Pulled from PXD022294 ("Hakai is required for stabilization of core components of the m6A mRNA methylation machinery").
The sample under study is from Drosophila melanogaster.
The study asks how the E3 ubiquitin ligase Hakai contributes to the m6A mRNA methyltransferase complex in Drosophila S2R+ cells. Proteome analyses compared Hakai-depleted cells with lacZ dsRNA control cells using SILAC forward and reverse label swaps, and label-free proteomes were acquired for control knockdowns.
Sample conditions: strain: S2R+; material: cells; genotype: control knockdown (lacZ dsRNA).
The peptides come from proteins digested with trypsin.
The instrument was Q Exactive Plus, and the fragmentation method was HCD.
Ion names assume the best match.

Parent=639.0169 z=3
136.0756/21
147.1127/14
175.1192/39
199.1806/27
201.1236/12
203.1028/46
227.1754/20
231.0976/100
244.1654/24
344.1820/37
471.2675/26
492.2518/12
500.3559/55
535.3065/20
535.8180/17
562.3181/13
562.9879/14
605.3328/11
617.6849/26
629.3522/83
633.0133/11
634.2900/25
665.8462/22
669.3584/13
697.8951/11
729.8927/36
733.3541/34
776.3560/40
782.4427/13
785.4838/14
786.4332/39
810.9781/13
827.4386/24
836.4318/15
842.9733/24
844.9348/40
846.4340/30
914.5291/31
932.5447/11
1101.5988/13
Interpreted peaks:
147.1127 → y1 +K
244.1654 → y2 +P
634.2900 → y5 +NEM[+15.9949]
733.3541 → y6 +V
846.4340 → y7 +L
492.2518 → y8(2+) +H
665.8462 → y11(2+) +VFT
729.8927 → y12(2+) +K
786.4332 → y13(2+) +I
842.9733 → y14(2+) +I
562.3181 → y14(3+)
605.3328 → y15(3+) +E
231.0976 → b2 +TE
344.1820 → b3 +I
932.5447 → b8
535.3065 → b9(2+) +H
669.3584 → y6-64
782.4427 → y7-64
697.8951 → y12-64(2+)
810.9781 → y14-64(2+)
914.5291 → b8-18
827.4386 → b14-18(2+)
203.1028 → a2
617.6849 → precursor-64(3+)
633.0133 → precursor-18(3+)
199.1806 → int(II-28)
227.1754 → int(II)
Peptide call: TEIIKVFTHLVNEM[+15.9949]PK
Match confidence: 0.99
Mods: oxidation on M14
Mass error: +0.2 ppm
Matched intensity: 64%
Backbone bonds with an ion: 11 of 15
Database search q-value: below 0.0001
From protein: Importin-9 (Ipo9, Q9VGP4)
Location: 257-272
Precursor neutral mass: 1914.029 Da